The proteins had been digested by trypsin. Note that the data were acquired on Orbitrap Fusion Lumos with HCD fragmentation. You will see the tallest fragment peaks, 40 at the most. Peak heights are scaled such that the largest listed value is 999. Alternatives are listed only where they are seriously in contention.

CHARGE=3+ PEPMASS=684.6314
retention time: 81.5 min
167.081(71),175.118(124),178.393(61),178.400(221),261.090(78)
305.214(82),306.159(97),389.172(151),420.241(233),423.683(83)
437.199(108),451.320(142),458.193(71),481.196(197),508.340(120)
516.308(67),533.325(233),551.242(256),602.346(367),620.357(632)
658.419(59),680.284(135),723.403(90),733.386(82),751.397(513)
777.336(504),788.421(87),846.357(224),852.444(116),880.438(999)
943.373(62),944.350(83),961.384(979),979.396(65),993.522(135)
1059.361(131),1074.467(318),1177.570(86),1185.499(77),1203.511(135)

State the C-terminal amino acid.
Arginine, i.e. R.

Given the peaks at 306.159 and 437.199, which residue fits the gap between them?
The distance between the peaks is 131.040, which fits the residue mass of methionine (M), 131.040.

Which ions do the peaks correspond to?
- 175.118: y1
- 261.090: internal ME
- 305.214: intact tag
- 306.159: y2
- 389.172: y6 2+
- 420.241: b1
- 423.683: y7-H3PO4 2+
- 437.199: y3
- 481.196: y8-H3PO4 2+
- 533.325: b2
- 551.242: y4
- 602.346: b3-H2O
- 620.357: b3
- 680.284: y5
- 723.403: a4
- 733.386: b4-H2O
- 751.397: b4
- 777.336: y6
- 846.357: y7-H3PO4
- 852.444: a5
- 880.438: b5
- 961.384: y8-H3PO4
- 993.522: b6
- 1059.361: y8
- 1074.467: y9-H3PO4
- 1177.570: b8-H3PO4
- 1203.511: y10-H3PO4

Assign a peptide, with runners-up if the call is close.
(tmtpro)-DISMEIDS(ph)PENMMR - 99%